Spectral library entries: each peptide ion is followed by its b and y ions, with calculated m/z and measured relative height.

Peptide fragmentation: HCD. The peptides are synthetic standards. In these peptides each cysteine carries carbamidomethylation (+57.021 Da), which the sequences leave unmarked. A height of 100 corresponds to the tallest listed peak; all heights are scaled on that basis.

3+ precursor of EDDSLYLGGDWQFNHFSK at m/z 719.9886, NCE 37
1) mz:147.113 relInt:100 label:y1
2) mz:234.145 relInt:63 label:y2
3) mz:245.077 relInt:17 label:b2
4) mz:360.104 relInt:10 label:b3
5) mz:381.213 relInt:65 label:y3
6) mz:447.136 relInt:13 label:b4
7) mz:518.272 relInt:47 label:y4
8) mz:547.264 relInt:31 label:y8++
9) mz:632.315 relInt:67 label:y5
10) mz:633.289 relInt:21 label:y10++
11) mz:661.799 relInt:39 label:y11++
12) mz:779.383 relInt:86 label:y6
13) mz:907.442 relInt:47 label:y7
14) mz:1093.521 relInt:52 label:y8
15) mz:1322.591 relInt:73 label:y11

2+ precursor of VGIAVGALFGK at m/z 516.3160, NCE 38
1) mz:147.113 relInt:30 label:y1
2) mz:157.097 relInt:23 label:b2
3) mz:204.134 relInt:46 label:y2
4) mz:268.166 relInt:5 label:y5++
5) mz:270.181 relInt:42 label:b3
6) mz:341.218 relInt:28 label:b4
7) mz:351.203 relInt:99 label:y3
8) mz:464.287 relInt:29 label:y4
9) mz:535.324 relInt:13 label:y5
10) mz:592.345 relInt:100 label:y6
11) mz:691.414 relInt:59 label:y7
12) mz:762.451 relInt:86 label:y8
13) mz:875.535 relInt:8 label:y9
14) mz:932.556 relInt:35 label:y10

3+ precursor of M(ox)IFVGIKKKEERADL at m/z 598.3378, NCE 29
1) mz:132.102 relInt:1 label:y1
2) mz:261.127 relInt:22 label:b2
3) mz:408.195 relInt:12 label:b3
4) mz:430.727 relInt:3 label:y7++
5) mz:474.267 relInt:2 label:y4
6) mz:494.775 relInt:5 label:y8++
7) mz:507.264 relInt:1 label:b4
8) mz:531.331 relInt:1 label:b9++
9) mz:558.822 relInt:8 label:y9++
10) mz:564.285 relInt:1 label:b5
11) mz:595.852 relInt:1 label:b10++
12) mz:603.310 relInt:6 label:y5
13) mz:615.364 relInt:3 label:y10++
14) mz:643.875 relInt:34 label:y11++
15) mz:677.369 relInt:1 label:b6
16) mz:693.409 relInt:33 label:y12++
17) mz:732.352 relInt:8 label:y6
18) mz:766.943 relInt:100 label:y13++
19) mz:823.485 relInt:10 label:y14++
20) mz:860.447 relInt:9 label:y7
21) mz:988.542 relInt:5 label:y8
22) mz:1116.637 relInt:3 label:y9
23) mz:1286.743 relInt:1 label:y11

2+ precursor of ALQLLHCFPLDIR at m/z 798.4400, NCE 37
1) mz:175.119 relInt:13 label:y1
2) mz:185.128 relInt:11 label:b2
3) mz:288.203 relInt:100 label:y2
4) mz:313.187 relInt:40 label:b3
5) mz:403.230 relInt:2 label:y3
6) mz:426.271 relInt:13 label:b4
7) mz:516.314 relInt:1 label:y4
8) mz:529.266 relInt:6 label:y8++
9) mz:539.355 relInt:3 label:b5
10) mz:585.808 relInt:1 label:y9++
11) mz:613.367 relInt:12 label:y5
12) mz:642.350 relInt:1 label:y10++
13) mz:676.414 relInt:4 label:b6
14) mz:706.379 relInt:1 label:y11++
15) mz:760.435 relInt:12 label:y6
16) mz:762.921 relInt:1 label:y12++
17) mz:836.445 relInt:4 label:b7
18) mz:920.466 relInt:22 label:y7
19) mz:983.513 relInt:2 label:b8
20) mz:1057.525 relInt:26 label:y8
21) mz:1170.609 relInt:11 label:y9
22) mz:1283.693 relInt:6 label:y10
23) mz:1308.677 relInt:2 label:b11
24) mz:1411.751 relInt:1 label:y11

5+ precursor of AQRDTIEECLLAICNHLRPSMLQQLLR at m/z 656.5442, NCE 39
1) mz:175.119 relInt:55 label:y1
2) mz:200.103 relInt:8 label:b2
3) mz:286.643 relInt:8 label:b5++
4) mz:288.203 relInt:9 label:y2
5) mz:343.185 relInt:3 label:b6++
6) mz:356.204 relInt:10 label:b3
7) mz:401.287 relInt:8 label:y3
8) mz:407.706 relInt:4 label:b7++
9) mz:471.231 relInt:26 label:b4
10) mz:472.228 relInt:10 label:b8++
11) mz:529.346 relInt:15 label:y4
12) mz:543.310 relInt:3 label:y9++
13) mz:572.279 relInt:89 label:b5
14) mz:589.315 relInt:14 label:y14+++
15) mz:621.361 relInt:25 label:y10++
16) mz:627.010 relInt:12 label:y15+++
17) mz:650.689 relInt:18 label:y16+++
18) mz:677.903 relInt:24 label:y11++
19) mz:685.363 relInt:62 label:b6
20) mz:688.384 relInt:5 label:y17+++
21) mz:746.432 relInt:31 label:y12++
22) mz:770.488 relInt:6 label:y6
23) mz:803.454 relInt:40 label:y13++
24) mz:814.405 relInt:45 label:b7
25) mz:822.436 relInt:4 label:y20+++
26) mz:865.450 relInt:6 label:y21+++
27) mz:883.469 relInt:100 label:y14++
28) mz:901.529 relInt:4 label:y7
29) mz:940.011 relInt:59 label:y15++
30) mz:943.448 relInt:28 label:b8
31) mz:975.530 relInt:94 label:y16++
32) mz:1032.072 relInt:48 label:y17++
33) mz:1085.614 relInt:32 label:y9
34) mz:1088.614 relInt:14 label:y18++
35) mz:1103.479 relInt:9 label:b9
36) mz:1168.629 relInt:3 label:y19++

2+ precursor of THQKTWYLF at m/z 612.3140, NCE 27
1) mz:166.086 relInt:45 label:y1
2) mz:239.114 relInt:100 label:b2
3) mz:279.170 relInt:52 label:y2
4) mz:367.172 relInt:19 label:b3
5) mz:473.233 relInt:36 label:b7++
6) mz:529.775 relInt:86 label:b8++
7) mz:561.790 relInt:36 label:y8++
8) mz:782.394 relInt:15 label:b6
9) mz:857.456 relInt:13 label:y6
10) mz:945.458 relInt:50 label:b7
11) mz:985.514 relInt:46 label:y7
12) mz:1058.542 relInt:25 label:b8

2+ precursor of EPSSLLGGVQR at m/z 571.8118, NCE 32
1) mz:175.119 relInt:6 label:y1
2) mz:227.103 relInt:1 label:b2
3) mz:303.178 relInt:5 label:y2
4) mz:314.135 relInt:1 label:b3
5) mz:315.190 relInt:1 label:y6++
6) mz:371.732 relInt:1 label:y7++
7) mz:401.167 relInt:1 label:b4
8) mz:402.246 relInt:3 label:y3
9) mz:459.267 relInt:12 label:y4
10) mz:507.291 relInt:4 label:y10++
11) mz:514.251 relInt:1 label:b5
12) mz:516.289 relInt:100 label:y5
13) mz:627.335 relInt:1 label:b6
14) mz:629.373 relInt:77 label:y6
15) mz:742.457 relInt:17 label:y7
16) mz:829.489 relInt:9 label:y8
17) mz:916.521 relInt:14 label:y9
18) mz:1013.574 relInt:1 label:y10

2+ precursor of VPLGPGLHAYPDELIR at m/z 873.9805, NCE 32
1) mz:175.119 relInt:34 label:y1
2) mz:197.128 relInt:28 label:b2
3) mz:288.203 relInt:5 label:y2
4) mz:310.213 relInt:5 label:b3
5) mz:367.234 relInt:20 label:b4
6) mz:401.287 relInt:13 label:y3
7) mz:464.287 relInt:2 label:b5
8) mz:521.308 relInt:4 label:b6
9) mz:530.330 relInt:65 label:y4
10) mz:557.288 relInt:25 label:y9++
11) mz:613.830 relInt:3 label:y10++
12) mz:634.392 relInt:13 label:b7
13) mz:642.341 relInt:4 label:y11++
14) mz:645.357 relInt:4 label:y5
15) mz:673.841 relInt:3 label:b13++
16) mz:690.867 relInt:63 label:y12++
17) mz:719.378 relInt:100 label:y13++
18) mz:730.383 relInt:2 label:b14++
19) mz:742.409 relInt:60 label:y6
20) mz:771.451 relInt:13 label:b8
21) mz:775.920 relInt:24 label:y14++
22) mz:824.446 relInt:100 label:y15++
23) mz:842.488 relInt:13 label:b9
24) mz:905.473 relInt:51 label:y7
25) mz:976.510 relInt:65 label:y8
26) mz:1005.552 relInt:14 label:b10
27) mz:1113.569 relInt:66 label:y9
28) mz:1217.631 relInt:8 label:b12
29) mz:1226.653 relInt:9 label:y10
30) mz:1283.674 relInt:9 label:y11
31) mz:1346.674 relInt:3 label:b13
32) mz:1380.727 relInt:21 label:y12
33) mz:1437.749 relInt:21 label:y13
34) mz:1459.758 relInt:2 label:b14
35) mz:1550.833 relInt:17 label:y14
36) mz:1572.842 relInt:2 label:b15

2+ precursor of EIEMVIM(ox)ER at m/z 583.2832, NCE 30
1) mz:175.119 relInt:28 label:y1
2) mz:243.134 relInt:23 label:b2
3) mz:282.644 relInt:3 label:y4++
4) mz:304.162 relInt:10 label:y2
5) mz:332.178 relInt:4 label:y5++
6) mz:372.177 relInt:23 label:b3
7) mz:451.197 relInt:41 label:y3
8) mz:503.217 relInt:3 label:b4
9) mz:564.281 relInt:100 label:y4
10) mz:663.349 relInt:64 label:y5
11) mz:794.390 relInt:55 label:y6
12) mz:923.432 relInt:64 label:y7

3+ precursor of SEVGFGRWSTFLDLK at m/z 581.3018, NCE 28
1) mz:147.113 relInt:4 label:y1
2) mz:217.082 relInt:50 label:b2
3) mz:260.197 relInt:16 label:y2
4) mz:316.150 relInt:5 label:b3
5) mz:373.172 relInt:2 label:b4
6) mz:375.224 relInt:2 label:y3
7) mz:488.308 relInt:1 label:y4
8) mz:583.322 relInt:1 label:y9++
9) mz:611.833 relInt:10 label:y10++
10) mz:635.376 relInt:3 label:y5
11) mz:685.367 relInt:13 label:y11++
12) mz:713.878 relInt:82 label:y12++
13) mz:736.424 relInt:3 label:y6
14) mz:763.412 relInt:100 label:y13++
15) mz:823.456 relInt:1 label:y7
16) mz:827.933 relInt:2 label:y14++

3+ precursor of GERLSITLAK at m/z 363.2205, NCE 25
1) mz:147.113 relInt:23 label:y1
2) mz:166.121 relInt:2 label:y3++
3) mz:172.090 relInt:3 label:b3++
4) mz:187.071 relInt:3 label:b2
5) mz:216.644 relInt:12 label:y4++
6) mz:218.150 relInt:57 label:y2
7) mz:228.632 relInt:1 label:b4++
8) mz:272.148 relInt:6 label:b5++
9) mz:273.186 relInt:2 label:y5++
10) mz:328.690 relInt:1 label:b6++
11) mz:331.234 relInt:35 label:y3
12) mz:343.172 relInt:17 label:b3
13) mz:379.214 relInt:5 label:b7++
14) mz:432.282 relInt:100 label:y4
15) mz:451.295 relInt:11 label:y8++
16) mz:456.257 relInt:10 label:b4
17) mz:471.274 relInt:1 label:b9++
18) mz:515.816 relInt:4 label:y9++
19) mz:543.289 relInt:79 label:b5
20) mz:545.366 relInt:14 label:y5
21) mz:632.398 relInt:5 label:y6
22) mz:656.373 relInt:22 label:b6
23) mz:757.420 relInt:4 label:b7
24) mz:870.504 relInt:1 label:b8

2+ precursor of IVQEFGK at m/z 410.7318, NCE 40
1) mz:147.113 relInt:44 label:y1
2) mz:204.134 relInt:99 label:y2
3) mz:213.160 relInt:12 label:b2
4) mz:351.203 relInt:100 label:y3
5) mz:480.245 relInt:21 label:y4
6) mz:608.304 relInt:12 label:y5
7) mz:707.372 relInt:16 label:y6

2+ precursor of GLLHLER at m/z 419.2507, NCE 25
1) mz:171.113 relInt:21 label:b2
2) mz:175.119 relInt:18 label:y1
3) mz:277.656 relInt:97 label:y4++
4) mz:284.197 relInt:8 label:b3
5) mz:304.162 relInt:11 label:y2
6) mz:334.198 relInt:100 label:y5++
7) mz:390.740 relInt:13 label:y6++
8) mz:417.246 relInt:51 label:y3
9) mz:421.256 relInt:15 label:b4
10) mz:534.340 relInt:7 label:b5
11) mz:554.305 relInt:95 label:y4
12) mz:663.382 relInt:4 label:b6
13) mz:667.389 relInt:47 label:y5